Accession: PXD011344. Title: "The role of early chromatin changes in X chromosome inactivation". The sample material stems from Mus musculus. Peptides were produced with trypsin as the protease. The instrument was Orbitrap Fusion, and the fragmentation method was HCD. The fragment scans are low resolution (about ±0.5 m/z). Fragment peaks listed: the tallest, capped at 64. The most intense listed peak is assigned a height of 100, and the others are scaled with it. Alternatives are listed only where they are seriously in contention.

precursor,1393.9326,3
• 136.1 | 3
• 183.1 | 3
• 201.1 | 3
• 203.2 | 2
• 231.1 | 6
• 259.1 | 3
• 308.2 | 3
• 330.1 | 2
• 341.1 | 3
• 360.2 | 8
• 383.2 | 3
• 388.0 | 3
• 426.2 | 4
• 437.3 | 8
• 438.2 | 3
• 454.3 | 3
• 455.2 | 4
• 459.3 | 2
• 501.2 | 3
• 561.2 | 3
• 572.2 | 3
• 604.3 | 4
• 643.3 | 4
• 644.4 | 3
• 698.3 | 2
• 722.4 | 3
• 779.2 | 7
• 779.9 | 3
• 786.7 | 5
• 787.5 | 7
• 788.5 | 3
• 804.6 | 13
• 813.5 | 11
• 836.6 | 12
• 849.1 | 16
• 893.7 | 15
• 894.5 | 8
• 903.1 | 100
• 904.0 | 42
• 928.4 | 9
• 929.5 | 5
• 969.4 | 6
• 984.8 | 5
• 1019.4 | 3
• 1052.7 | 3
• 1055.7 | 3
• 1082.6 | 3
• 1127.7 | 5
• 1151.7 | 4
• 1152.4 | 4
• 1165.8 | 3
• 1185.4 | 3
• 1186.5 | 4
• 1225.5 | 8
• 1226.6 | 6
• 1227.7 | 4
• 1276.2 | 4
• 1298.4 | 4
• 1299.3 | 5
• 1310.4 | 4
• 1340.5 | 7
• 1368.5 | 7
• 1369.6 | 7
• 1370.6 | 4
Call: LGLGIDEDDPTVDDTSAAVTEEMPPLEGDDDTSR(+0.98)MEEVD (confidence 0.40)
Precursor neutral mass: 4178.776 Da
Ion assignments:
• 136.1 | 3 <unassigned>
• 183.1 | 3 <unassigned>
• 201.1 | 3 <unassigned>
• 203.2 | 2 <unassigned>
• 231.1 | 6 <unassigned>
• 259.1 | 3 <unassigned>
• 308.2 | 3 <unassigned>
• 330.1 | 2 <unassigned>
• 341.1 | 3 <b(4)>
• 360.2 | 8 <unassigned>
• 383.2 | 3 <unassigned>
• 388.0 | 3 <unassigned>
• 426.2 | 4 <unassigned>
• 437.3 | 8 <unassigned>
• 438.2 | 3 <unassigned>
• 454.3 | 3 <b(5)>
• 455.2 | 4 <unassigned>
• 459.3 | 2 <unassigned>
• 501.2 | 3 <unassigned>
• 561.2 | 3 <unassigned>
• 572.2 | 3 <unassigned>
• 604.3 | 4 <unassigned>
• 643.3 | 4 <unassigned>
• 644.4 | 3 <unassigned>
• 698.3 | 2 <b(7)>
• 722.4 | 3 <unassigned>
• 779.2 | 7 <unassigned>
• 779.9 | 3 <unassigned>
• 786.7 | 5 <unassigned>
• 787.5 | 7 <unassigned>
• 788.5 | 3 <unassigned>
• 804.6 | 13 <unassigned>
• 813.5 | 11 <b(8)>
• 836.6 | 12 <unassigned>
• 849.1 | 16 <y(7)-NH3 or b(17)-H2O^2>
• 893.7 | 15 <b(18)^2>
• 894.5 | 8 <unassigned>
• 903.1 | 100 <y(16)^2>
• 904.0 | 42 <unassigned>
• 928.4 | 9 <b(9)>
• 929.5 | 5 <b(9) M+1>
• 969.4 | 6 <unassigned>
• 984.8 | 5 <unassigned>
• 1019.4 | 3 <unassigned>
• 1052.7 | 3 <unassigned>
• 1055.7 | 3 <unassigned>
• 1082.6 | 3 <y(9)>
• 1127.7 | 5 <unassigned>
• 1151.7 | 4 <unassigned>
• 1152.4 | 4 <unassigned>
• 1165.8 | 3 <unassigned>
• 1185.4 | 3 <unassigned>
• 1186.5 | 4 <unassigned>
• 1225.5 | 8 <b(12)>
• 1226.6 | 6 <b(12) M+1>
• 1227.7 | 4 <unassigned>
• 1276.2 | 4 <unassigned>
• 1298.4 | 4 <unassigned>
• 1299.3 | 5 <unassigned>
• 1310.4 | 4 <unassigned>
• 1340.5 | 7 <b(13)>
• 1368.5 | 7 <unassigned>
• 1369.6 | 7 <unassigned>
• 1370.6 | 4 <unassigned>